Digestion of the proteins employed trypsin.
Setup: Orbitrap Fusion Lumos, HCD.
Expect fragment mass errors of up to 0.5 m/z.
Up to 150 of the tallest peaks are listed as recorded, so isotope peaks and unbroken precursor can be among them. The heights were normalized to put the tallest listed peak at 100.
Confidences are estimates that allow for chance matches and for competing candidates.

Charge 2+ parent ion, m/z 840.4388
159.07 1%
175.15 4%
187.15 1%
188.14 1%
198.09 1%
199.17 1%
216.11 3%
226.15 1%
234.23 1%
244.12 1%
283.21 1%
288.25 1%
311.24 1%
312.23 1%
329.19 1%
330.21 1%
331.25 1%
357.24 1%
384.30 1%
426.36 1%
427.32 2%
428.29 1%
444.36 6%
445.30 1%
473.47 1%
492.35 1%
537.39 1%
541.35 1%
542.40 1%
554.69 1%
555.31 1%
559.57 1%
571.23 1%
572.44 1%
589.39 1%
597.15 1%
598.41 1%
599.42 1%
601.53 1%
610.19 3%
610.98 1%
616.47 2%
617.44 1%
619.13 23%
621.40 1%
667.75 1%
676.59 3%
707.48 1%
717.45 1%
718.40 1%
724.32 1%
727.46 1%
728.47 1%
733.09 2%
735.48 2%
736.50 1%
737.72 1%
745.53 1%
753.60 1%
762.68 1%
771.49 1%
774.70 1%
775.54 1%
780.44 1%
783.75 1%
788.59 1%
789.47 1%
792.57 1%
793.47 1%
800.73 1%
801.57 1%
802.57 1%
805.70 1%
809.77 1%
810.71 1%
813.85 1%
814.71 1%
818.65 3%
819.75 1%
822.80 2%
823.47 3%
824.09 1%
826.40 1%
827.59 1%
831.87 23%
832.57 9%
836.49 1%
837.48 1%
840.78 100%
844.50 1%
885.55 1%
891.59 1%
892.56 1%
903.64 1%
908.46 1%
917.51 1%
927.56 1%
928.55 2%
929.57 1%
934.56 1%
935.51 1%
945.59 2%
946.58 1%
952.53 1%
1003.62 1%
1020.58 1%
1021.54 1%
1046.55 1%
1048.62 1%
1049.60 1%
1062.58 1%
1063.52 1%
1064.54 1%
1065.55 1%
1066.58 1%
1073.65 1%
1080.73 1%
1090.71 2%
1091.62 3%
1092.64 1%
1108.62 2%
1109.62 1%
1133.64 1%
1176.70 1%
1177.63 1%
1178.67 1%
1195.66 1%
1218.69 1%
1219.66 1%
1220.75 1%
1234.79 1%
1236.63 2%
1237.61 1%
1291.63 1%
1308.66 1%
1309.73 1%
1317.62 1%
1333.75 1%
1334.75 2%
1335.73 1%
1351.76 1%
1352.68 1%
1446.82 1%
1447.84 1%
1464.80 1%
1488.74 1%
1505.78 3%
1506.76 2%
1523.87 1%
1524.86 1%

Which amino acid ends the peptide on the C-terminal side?
R (arginine).

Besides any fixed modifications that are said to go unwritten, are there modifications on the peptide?
No, none.

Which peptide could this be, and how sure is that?
NTIDKYTVEGDLRR
Certainty: 99%
Could also be: none found

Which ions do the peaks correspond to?
y1 175.15
y5 616.47
y6 745.53
y7 844.50
y8 945.59
y9 1108.62
y11 1351.76
y11^2 676.59
y12^2 733.09
b2 216.11
b3 329.19
b5 572.44
b6 735.48
b7 836.49
b9 1064.54
b13 1505.78
y5-18 598.41
y6-18 727.46
y6-17 728.47
y7-17 827.59
y8-18 927.56
y8-17 928.55
y9-18 1090.71
y9-17 1091.62
y11-18 1333.75
y11-17 1334.75
b2-18 198.09
b3-18 311.24
b6-18 717.45
b8-18 917.51
b13-17 1488.74
a2 188.14
y10^2 or b11^2 619.13
precursor-18^2 831.87
y5 iso1 617.44
b6 iso1 736.50
b7 iso1 837.48
y8-17 iso1 929.57
y8 iso1 946.58
b9 iso1 1065.55
y9-17 iso1 1092.64
y9 iso1 1109.62
y11-17 iso1 1335.73
y11 iso1 1352.68
b13 iso1 1506.76

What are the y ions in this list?
y1, y5, y6, y7, y8, y9, y11 and y12.

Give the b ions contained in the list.
b2, b3, b5, b6, b7, b9 and b13.